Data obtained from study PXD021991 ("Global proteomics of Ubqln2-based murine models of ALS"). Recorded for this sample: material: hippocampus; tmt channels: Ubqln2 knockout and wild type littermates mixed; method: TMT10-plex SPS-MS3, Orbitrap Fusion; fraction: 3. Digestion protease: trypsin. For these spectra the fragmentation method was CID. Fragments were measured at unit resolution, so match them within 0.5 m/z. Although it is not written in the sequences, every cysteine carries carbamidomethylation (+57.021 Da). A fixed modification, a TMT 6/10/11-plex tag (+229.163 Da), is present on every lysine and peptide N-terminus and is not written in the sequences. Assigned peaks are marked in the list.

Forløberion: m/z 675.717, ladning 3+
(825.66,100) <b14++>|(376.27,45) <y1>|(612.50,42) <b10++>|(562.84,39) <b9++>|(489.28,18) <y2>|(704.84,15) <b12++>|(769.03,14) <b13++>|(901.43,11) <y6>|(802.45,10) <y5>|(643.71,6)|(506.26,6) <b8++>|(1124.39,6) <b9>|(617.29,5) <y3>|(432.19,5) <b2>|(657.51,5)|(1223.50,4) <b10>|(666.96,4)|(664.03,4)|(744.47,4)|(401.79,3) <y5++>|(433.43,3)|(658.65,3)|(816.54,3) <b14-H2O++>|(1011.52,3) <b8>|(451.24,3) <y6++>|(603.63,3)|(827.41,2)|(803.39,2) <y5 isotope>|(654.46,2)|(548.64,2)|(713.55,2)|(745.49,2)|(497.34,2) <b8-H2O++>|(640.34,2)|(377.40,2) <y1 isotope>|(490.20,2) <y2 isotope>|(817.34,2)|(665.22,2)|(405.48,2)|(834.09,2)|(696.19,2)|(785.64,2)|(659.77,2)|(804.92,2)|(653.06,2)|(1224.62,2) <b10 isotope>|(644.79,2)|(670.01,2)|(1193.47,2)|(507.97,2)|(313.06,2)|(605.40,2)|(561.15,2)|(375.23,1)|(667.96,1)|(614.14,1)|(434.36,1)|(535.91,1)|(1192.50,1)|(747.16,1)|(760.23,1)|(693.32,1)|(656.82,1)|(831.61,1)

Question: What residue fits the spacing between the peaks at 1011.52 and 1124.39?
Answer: A gap of 112.87 fits leucine or isoleucine (L/I), residue mass 113.08.

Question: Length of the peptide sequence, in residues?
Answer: 15 residues in total.

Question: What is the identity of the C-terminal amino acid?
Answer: Lysine, symbol K.

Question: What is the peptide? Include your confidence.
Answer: DSPPPSSNIVQGQIK (prob. 98%)

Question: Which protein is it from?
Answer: WD repeat-containing protein 7 (Wdr7, Q920I9, Mus musculus), residues 934 to 948.

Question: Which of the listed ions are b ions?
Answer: b2, b8, b9, b10, b12, b13 and b14.

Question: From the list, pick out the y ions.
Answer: y1, y2, y3, y5 and y6.

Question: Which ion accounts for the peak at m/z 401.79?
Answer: At m/z 401.79: y5++, corresponding to the last 5 residues (QGQIK), charge 2+.